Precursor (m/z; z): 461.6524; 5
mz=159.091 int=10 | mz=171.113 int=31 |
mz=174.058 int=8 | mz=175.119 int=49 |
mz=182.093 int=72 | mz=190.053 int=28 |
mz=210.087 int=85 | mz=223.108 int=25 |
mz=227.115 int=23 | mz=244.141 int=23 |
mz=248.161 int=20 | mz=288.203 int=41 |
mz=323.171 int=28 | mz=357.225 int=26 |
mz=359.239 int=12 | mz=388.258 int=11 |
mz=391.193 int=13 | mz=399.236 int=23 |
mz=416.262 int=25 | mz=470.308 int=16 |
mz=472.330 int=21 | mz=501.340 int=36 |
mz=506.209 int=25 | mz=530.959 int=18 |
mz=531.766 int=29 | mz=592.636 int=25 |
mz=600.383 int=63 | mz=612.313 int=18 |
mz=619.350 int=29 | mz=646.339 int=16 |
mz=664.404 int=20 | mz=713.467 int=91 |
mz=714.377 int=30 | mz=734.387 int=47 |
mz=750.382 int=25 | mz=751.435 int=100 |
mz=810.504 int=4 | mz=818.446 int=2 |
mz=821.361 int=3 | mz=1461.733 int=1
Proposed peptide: SRLLEDFRNNRYPNLQLR
Certainty: good
Calculated monoisotopic mass: 2303.2247 Da
Precursor error: +0.4 ppm
Explained intensity: 27%
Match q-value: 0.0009
Protein: Pumilio homolog 1 (Pum1, Q80U78)
Residues whose order the peaks leave open: S1-R2, E5-D6, F7-N14
Identified fragments:
175.12,y1
227.12,b2-NH3
244.14,b2
288.20,y2
357.23,b3
399.24,y3-NH3
416.26,y3
470.31,b4
530.96,y12^3+
592.64,b14^3+
612.31,y14^3+
714.38,b6

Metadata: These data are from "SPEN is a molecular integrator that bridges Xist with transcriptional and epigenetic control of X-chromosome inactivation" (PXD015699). This sample is of Mus musculus origin. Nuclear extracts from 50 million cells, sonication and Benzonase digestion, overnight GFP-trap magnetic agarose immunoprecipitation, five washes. Experimental condition: material: nuclear extract; extract: GFP-trap immunoprecipitate. Proteins were cut into peptides with trypsin. Acquired on Q Exactive HF-X with HCD.